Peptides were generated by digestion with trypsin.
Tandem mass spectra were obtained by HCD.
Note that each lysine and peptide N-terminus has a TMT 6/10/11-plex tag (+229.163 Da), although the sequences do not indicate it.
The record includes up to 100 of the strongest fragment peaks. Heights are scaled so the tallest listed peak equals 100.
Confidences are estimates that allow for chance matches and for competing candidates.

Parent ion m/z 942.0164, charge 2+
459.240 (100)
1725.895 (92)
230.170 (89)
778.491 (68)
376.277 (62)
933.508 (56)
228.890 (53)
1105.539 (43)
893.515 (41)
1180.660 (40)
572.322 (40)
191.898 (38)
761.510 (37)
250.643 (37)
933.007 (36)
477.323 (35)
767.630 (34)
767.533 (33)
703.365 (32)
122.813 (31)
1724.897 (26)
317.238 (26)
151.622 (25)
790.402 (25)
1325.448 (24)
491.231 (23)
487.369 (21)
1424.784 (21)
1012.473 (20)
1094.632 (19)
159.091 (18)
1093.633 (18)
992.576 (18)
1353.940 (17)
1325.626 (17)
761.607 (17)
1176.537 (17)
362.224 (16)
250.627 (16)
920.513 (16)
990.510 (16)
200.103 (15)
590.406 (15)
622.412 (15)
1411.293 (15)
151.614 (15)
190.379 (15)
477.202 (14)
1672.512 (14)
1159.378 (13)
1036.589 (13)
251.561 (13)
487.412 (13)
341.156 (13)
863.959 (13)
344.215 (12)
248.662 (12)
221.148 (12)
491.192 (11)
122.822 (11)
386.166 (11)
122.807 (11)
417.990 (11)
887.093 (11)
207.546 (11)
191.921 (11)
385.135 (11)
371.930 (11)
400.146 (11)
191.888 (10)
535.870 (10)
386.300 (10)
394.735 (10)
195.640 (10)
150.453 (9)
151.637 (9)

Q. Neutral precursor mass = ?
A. Evaluating 2 × (m/z − 1.00728) gives 1882.018 Da.

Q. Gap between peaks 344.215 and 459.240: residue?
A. Difference 115.025, in line with aspartate (D) (residue mass 115.027).

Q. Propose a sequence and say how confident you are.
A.
1. NDLMSTVDSTLTK 99%

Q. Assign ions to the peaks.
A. 230.170 -> cleaved tag, 344.215 -> b1, 376.277 -> y1, 459.240 -> b2, 477.323 -> y2, 572.322 -> b3, 590.406 -> y3, 703.365 -> b4, 778.491 -> y5, 790.402 -> b5, 893.515 -> y6, 933.007 -> p-H2O++, 933.508 -> p-NH3++, 990.510 -> b7, 992.576 -> y7, 1093.633 -> y8, 1094.632 -> y8 M+1, 1105.539 -> b8, 1180.660 -> y9, 1424.784 -> y11

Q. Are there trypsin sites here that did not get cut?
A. None present.

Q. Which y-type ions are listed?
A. y1, y2, y3, y5, y6, y7, y8, y9 and y11.